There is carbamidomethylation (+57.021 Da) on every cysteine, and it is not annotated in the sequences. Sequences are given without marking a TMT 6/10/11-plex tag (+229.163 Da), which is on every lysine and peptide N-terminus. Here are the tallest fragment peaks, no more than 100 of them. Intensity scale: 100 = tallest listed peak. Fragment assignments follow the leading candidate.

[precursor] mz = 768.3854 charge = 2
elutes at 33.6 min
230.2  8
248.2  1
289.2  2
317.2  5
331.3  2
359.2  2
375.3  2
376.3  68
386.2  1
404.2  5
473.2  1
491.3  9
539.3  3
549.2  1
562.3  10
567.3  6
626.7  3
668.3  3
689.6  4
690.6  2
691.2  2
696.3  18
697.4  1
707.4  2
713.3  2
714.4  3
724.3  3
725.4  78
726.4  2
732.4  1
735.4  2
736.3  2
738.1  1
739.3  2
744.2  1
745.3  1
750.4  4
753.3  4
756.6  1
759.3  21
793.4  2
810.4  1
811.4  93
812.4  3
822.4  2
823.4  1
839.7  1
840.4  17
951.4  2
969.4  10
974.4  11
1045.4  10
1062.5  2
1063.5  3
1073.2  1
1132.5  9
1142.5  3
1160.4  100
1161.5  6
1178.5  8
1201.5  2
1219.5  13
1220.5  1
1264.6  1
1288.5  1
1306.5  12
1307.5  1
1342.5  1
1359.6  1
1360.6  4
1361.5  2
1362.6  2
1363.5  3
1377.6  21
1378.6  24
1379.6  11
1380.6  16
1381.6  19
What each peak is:
mz,ion
491.3,y2
562.3,y3
725.4,y4
840.4,y5
969.4,y6
1132.5,y7
1219.5,y8
317.2,b1
404.2,b2
567.3,b3
696.3,b4
811.4,b5
974.4,b6
1045.4,b7
1160.4,b8
822.4,y5-H2O
1142.5,b8-H2O
289.2,a1
539.3,a3
668.3,a4
376.3,y1 or a2
759.3,p-H2O²⁺
697.4,b4+i
726.4,y4+i
812.4,b5+i
1161.5,b8+i
1220.5,y8+i
Call: SSYEDYADK (0.99)
Modified residues: only the fixed ones
Theoretical neutral mass: 1534.7557 Da
Bonds covered: 8 of 8
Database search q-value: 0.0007
Measured neutral mass: 1534.756 Da
Residues the ladder does not order: none

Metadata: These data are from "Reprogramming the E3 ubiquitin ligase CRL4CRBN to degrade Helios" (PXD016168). The sample analysed here came from Homo sapiens. Protease: trypsin. Precursors were fragmented using CID; instrument: Orbitrap Fusion Lumos. Fragment masses are of low resolution, good to about 0.5 m/z.